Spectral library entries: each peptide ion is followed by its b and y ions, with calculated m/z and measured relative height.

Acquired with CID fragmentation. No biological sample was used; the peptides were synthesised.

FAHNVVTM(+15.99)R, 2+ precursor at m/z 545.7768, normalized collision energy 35
175.1190 16 y1
219.1128 6 b2
322.1544 9 y2
356.1717 107 b3
368.1945 1 y6++
385.2032 1 b7++
423.2020 76 y3
436.7240 999 y7++
470.2146 60 b4
472.2426 75 y8++
522.2704 170 y4
569.2831 117 b5
621.3389 111 y5
668.3515 68 b6
735.3818 258 y6
769.3992 8 b7
872.4407 38 y7
916.4346 10 b8
943.4778 2 y8

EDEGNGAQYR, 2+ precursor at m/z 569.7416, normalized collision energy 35
175.1190 153 y1
245.0768 63 b2
338.1823 994 y2
374.1194 86 b3
383.1855 32 y7++
431.1409 27 b4
447.7068 235 y8++
466.2408 952 y3
505.2203 71 y9++
537.2780 481 y4
545.1838 121 b5
594.2994 999 y5
602.2053 27 b6
673.2424 67 b7
708.3423 173 y6
765.3638 531 y7
801.3010 84 b8
894.4064 212 y8
964.3643 46 b9
1009.4333 6 y9

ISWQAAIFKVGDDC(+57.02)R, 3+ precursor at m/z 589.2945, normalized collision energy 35
168.0784 5 y2++
175.1190 31 y1
201.1234 90 b2
283.1054 16 y4++
335.1496 173 y2
361.1503 52 y6++
387.2027 73 b3
425.1978 114 y7++
450.1765 61 y3
498.7320 283 y8++
515.2612 168 b4
523.2951 252 b9++
555.2740 232 y9++
565.2035 141 y4
601.3400 21 b11++
622.2250 246 y5
626.3112 469 y11++
657.3355 111 b6
690.3405 335 y12++
716.3670 89 b13++
721.2933 119 y6
770.4196 175 b7
783.3801 999 y13++
796.3823 51 b14++
826.8961 726 y14++
849.3883 59 y7
917.4880 92 b8
996.4567 22 y8
1045.5829 57 b9
1201.6729 5 b11

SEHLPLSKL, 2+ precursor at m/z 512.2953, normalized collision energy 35
217.0819 46 b2
230.6601 1 y4++
234.1161 7 b4++
260.1969 71 y2
279.1865 3 y5++
282.6425 2 b5++
335.7285 1 y6++
339.1845 10 b6++
354.1408 420 b3
382.7005 8 b7++
404.2580 962 y7++
446.7480 163 b8++
460.3130 52 y4
467.2249 560 b4
557.3657 999 y5
564.2776 28 b5
670.4498 303 y6
677.3617 239 b6
764.3937 290 b7
807.5087 115 y7
892.4887 52 b8
936.5513 1 y8

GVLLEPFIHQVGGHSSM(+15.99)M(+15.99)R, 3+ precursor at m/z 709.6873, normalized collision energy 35
235.0985 3 y3++
270.1812 72 b3
322.1306 1 y5++
322.1544 1 y2
383.2653 34 b4
390.6600 2 y6++
419.1707 6 y7++
447.6815 9 y8++
469.1898 6 y3
497.2157 5 y9++
503.7896 7 b9++
512.3079 76 b5
556.2218 9 y4
561.2449 12 y10++
567.8190 7 b10++
609.3607 10 b6
629.7744 48 y11++
643.2538 34 y5
674.3746 20 b13++
686.3165 29 y12++
742.9041 18 b14++
756.4291 7 b7
759.8506 16 y13++
780.3127 5 y6
786.4201 12 b15++
808.3770 999 y14++
837.3342 10 y7
869.5131 11 b8
872.8983 313 y15++
894.3557 24 y8
903.4538 3 b17++
929.4404 304 y16++
976.9715 9 b18++
985.9824 109 y17++
993.4241 9 y9
1006.5720 6 b9
1035.5166 2 y18++
1121.4827 7 y10
1134.6306 4 b10
1233.6990 8 b11
1258.5415 3 y11
1290.7205 4 b12
1347.7419 1 b13
1518.6940 1 y13

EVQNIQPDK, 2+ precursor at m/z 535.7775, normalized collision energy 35
229.1183 20 b2
244.1292 4 y4++
262.1397 19 y2
357.1768 26 b3
359.1925 999 y3
421.7220 164 y7++
471.2198 29 b4
471.2562 29 y8++
487.2511 605 y4
584.3038 130 b5
600.3351 61 y5
712.3624 162 b6
714.3781 183 y6
809.4152 8 b7
842.4366 128 y7
924.4421 15 b8
941.5051 1 y8

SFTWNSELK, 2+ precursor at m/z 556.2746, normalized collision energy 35
235.1077 217 b2
260.1969 74 y2
336.1554 111 b3
388.7005 5 y6++
389.2395 40 y3
439.2243 257 y7++
476.2715 114 y4
512.7585 37 y8++
522.2347 23 b4
590.3144 205 y5
636.2776 31 b5
723.3097 23 b6
776.3937 356 y6
852.3522 32 b7
877.4414 999 y7
965.4363 43 b8
1024.5098 2 y8

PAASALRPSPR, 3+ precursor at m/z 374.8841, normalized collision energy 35
169.0972 108 b2
175.1190 8 y1
228.6319 5 y4++
240.1343 25 b3
272.1717 2 y2
327.1663 6 b4
334.1979 37 b7++
363.2245 56 y6++
398.7430 38 y7++
426.2403 10 b9++
442.2591 110 y8++
456.2565 50 y4
477.7776 999 y9++
511.2875 5 b6
513.2961 880 y10++
612.3576 1 y5
667.3886 1 b7
796.4788 1 y7
851.4734 1 b9

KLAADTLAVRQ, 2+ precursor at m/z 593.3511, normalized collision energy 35
242.1863 64 b2
250.1474 6 b5++
303.1775 110 y2
313.2234 56 b3
344.2110 1 y6++
357.2133 8 b7++
384.2605 78 b4
392.7318 3 b8++
402.2459 123 y3
437.2431 5 y8++
442.2660 4 b9++
473.2831 255 y4
499.2875 251 b5
520.3166 516 b10++
529.3036 167 y10++
586.3671 156 y5
600.3351 18 b6
687.4148 571 y6
713.4192 95 b7
784.4564 100 b8
802.4418 372 y7
873.4789 348 y8
883.5247 117 b9
944.5160 999 y9
1039.6259 60 b10
1057.6000 517 y10

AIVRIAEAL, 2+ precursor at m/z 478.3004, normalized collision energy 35
185.1284 117 b2
203.1390 356 y2
284.1969 32 b3
312.7132 4 b6++
332.1816 385 y3
377.2345 80 b7++
386.2398 20 y7++
403.2187 109 y4
412.7531 999 b8++
440.2980 98 b4
442.7818 14 y8++
516.3028 74 y5
553.3820 100 b5
624.4191 842 b6
672.4039 72 y6
753.4617 790 b7
771.4723 320 y7
824.4988 811 b8
884.5564 1 y8

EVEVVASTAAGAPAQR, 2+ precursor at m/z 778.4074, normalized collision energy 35
229.1183 3 b2
303.1775 13 y2
358.1609 6 b3
374.2146 3 y3
457.2293 14 b4
471.2674 999 y4
500.7621 1 y11++
542.3045 149 y5
550.2964 1 y12++
556.2977 21 b5
599.3260 308 y6
627.3348 42 b6
664.3519 2 y14++
670.3631 181 y7
714.3668 27 b7
741.4002 82 y8
815.4146 26 b8
842.4479 27 y9
886.4517 55 b9
929.4799 57 y10
957.4888 195 b10
1000.5170 44 y11
1014.5102 114 b11
1085.5474 599 b12
1099.5854 22 y12
1182.6001 2 b13
1198.6538 5 y13
1253.6372 11 b14
1381.6958 8 b15
1426.7649 1 y15

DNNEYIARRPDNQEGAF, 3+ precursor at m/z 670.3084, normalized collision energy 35
230.0771 6 b2
237.1234 17 y2
294.1448 21 y3
344.1201 4 b3
423.1874 17 y4
473.1627 15 b4
517.2385 8 y9++
551.2460 16 y5
566.7783 28 b9++
595.2891 24 y10++
615.3047 114 b10++
630.8076 21 y11++
636.2260 16 b5
665.2889 1 y6
672.8182 1 b11++
687.3497 23 y12++
729.8397 18 b12++
749.3101 10 b6
768.8813 46 y13++
780.3159 11 y7
793.8690 29 b13++
820.3472 8 b7
833.4026 46 y14++
858.3903 154 b14++
877.3687 11 y8
886.9009 228 b15++
890.4241 71 y15++
922.4196 999 b16++
947.4456 9 y16++
976.4483 5 b8
1033.4697 18 y9
1344.6292 1 b11
1373.6920 1 y12

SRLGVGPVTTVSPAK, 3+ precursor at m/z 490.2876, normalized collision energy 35
147.1128 4 y1
158.1050 1 y3++
179.1159 1 b3++
207.6266 1 b4++
218.1499 3 y2
244.1404 4 b2
251.1552 2 y5++
257.1608 2 b5++
301.6790 17 y6++
315.2027 30 y3
334.1979 49 b7++
352.2029 102 y7++
357.2245 3 b3
383.7321 226 b8++
402.2347 150 y4
414.2459 6 b4
434.2560 197 b9++
450.2635 44 y9++
478.7742 999 y10++
484.7798 278 b10++
501.3031 136 y5
513.3143 44 b5
528.3084 5 y11++
534.3140 122 b11++
570.3358 79 b6
577.8300 51 b12++
602.3508 143 y6
613.3611 8 y13++
661.8750 16 b14++
667.3886 8 b7
691.4117 1 y14++
703.3985 181 y7
766.4570 80 b8
802.4669 13 y8
867.5047 14 b9
899.5197 3 y9
956.5411 2 y10
968.5524 2 b10